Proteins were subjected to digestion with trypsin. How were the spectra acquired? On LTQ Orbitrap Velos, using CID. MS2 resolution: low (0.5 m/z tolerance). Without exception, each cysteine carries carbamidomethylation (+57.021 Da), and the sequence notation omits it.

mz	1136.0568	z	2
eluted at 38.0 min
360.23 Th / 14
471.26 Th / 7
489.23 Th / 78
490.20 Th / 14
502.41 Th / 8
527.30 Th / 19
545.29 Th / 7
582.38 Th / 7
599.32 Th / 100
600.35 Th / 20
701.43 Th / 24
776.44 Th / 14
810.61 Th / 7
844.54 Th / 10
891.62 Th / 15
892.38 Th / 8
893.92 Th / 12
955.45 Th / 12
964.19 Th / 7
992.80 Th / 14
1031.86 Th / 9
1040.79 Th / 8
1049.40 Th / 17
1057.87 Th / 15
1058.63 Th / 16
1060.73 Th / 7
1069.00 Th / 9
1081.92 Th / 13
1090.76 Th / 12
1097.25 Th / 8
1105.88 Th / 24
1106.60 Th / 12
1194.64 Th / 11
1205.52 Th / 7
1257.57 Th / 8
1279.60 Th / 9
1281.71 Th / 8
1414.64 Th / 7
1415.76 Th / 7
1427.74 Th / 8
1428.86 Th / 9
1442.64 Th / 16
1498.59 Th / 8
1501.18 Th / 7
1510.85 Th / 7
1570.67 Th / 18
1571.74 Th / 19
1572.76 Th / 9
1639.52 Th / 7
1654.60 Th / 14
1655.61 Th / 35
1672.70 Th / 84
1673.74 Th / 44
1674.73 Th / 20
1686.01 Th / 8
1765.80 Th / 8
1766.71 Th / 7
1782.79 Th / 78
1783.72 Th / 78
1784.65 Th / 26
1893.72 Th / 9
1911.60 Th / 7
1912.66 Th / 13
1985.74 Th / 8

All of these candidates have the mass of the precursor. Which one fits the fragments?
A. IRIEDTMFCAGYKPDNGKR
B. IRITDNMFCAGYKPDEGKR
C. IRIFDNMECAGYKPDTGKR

Option B, IRITDNMFCAGYKPDEGKR. Matched fragment ions of the b and y series: 4 for A, 16 for B and 4 for C.

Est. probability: 99%
Peak identities: 360.23 [y(3)], 489.23 [y(4)], 701.43 [y(6)], 1049.40 [y(9)], 1427.74 [y(12)], 1672.70 [y(14)], 599.32 [b(5)], 844.54 [b(7)], 1279.60 [b(11)], 1442.64 [b(12)], 1570.67 [b(13)], 1782.79 [b(15)], 471.26 [y(4)-H2O], 1655.61 [y(14)-NH3], 582.38 [b(5)-NH3], 1205.52 [b(10)-NH3], 1765.80 [b(15)-NH3], 1414.64 [a(12)], 490.20 [y(4) isotope], 600.35 [b(5) isotope], 1428.86 [y(12) isotope], 1571.74 [b(13) isotope], 1673.74 [y(14) isotope], 1766.71 [b(15)-NH3 isotope], 1783.72 [b(15) isotope]